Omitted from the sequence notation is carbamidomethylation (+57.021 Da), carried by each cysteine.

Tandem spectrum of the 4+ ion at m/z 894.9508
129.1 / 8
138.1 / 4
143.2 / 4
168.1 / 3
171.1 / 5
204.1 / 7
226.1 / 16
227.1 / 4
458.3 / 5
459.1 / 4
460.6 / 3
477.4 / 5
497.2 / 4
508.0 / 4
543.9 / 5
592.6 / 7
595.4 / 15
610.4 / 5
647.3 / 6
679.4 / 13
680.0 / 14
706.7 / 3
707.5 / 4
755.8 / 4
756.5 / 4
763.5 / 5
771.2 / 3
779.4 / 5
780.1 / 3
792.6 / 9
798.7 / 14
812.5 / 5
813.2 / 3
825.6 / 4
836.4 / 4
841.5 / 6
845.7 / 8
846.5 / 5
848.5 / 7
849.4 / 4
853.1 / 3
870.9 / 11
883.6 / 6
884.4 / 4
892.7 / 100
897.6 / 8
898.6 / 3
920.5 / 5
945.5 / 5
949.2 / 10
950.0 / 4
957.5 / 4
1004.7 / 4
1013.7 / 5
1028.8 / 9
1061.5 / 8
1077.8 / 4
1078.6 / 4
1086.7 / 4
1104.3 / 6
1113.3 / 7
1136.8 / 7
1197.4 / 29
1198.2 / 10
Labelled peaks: a(2) at 143.2, b(2) at 171.1, b(7)-H3PO4 at 647.3, y(11)++ at 679.4, y(21)+++ at 798.7, b(17)-H3PO4++ at 848.5, parent-H3PO4++++ at 870.9, y(15)++ at 892.7, y(7) at 920.5, y(16)++ at 949.2, b(9) at 957.5, y(27)+++ or y(28)-H3PO4+++ at 1028.8, y(18)++ at 1077.8, b(11)-H3PO4 at 1086.7, y(19)++ at 1113.3, y(21)++ at 1197.4
Call: VAPKPAT(ph)PDKVPAAEQIPEAEPPKDEESFRPR [99%]
Chemical formula: C155H247N42O53P
Calculated monoisotopic mass: 3575.7661 Da
Mass error: +2.2 ppm
Explained intensity: 46%
Protein: Protein unc-13 homolog A (UNC13A, Q9UPW8)
Residues: 401-432
Taxon: Homo sapiens
Neutral mass: 3575.774 Da
Order taken from the database: V1-A2, P3-D9, K10-V11, P12-A13, E15-Q16, P18-E21, P22-D25, E26-R32

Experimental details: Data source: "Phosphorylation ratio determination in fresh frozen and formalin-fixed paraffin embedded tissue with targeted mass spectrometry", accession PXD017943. Sample organism: Homo sapiens. Sample details: material: fresh frozen brain tissue; clinical group: normal brain. Run on Orbitrap Fusion Lumos. MS2 resolution: low (0.5 m/z tolerance).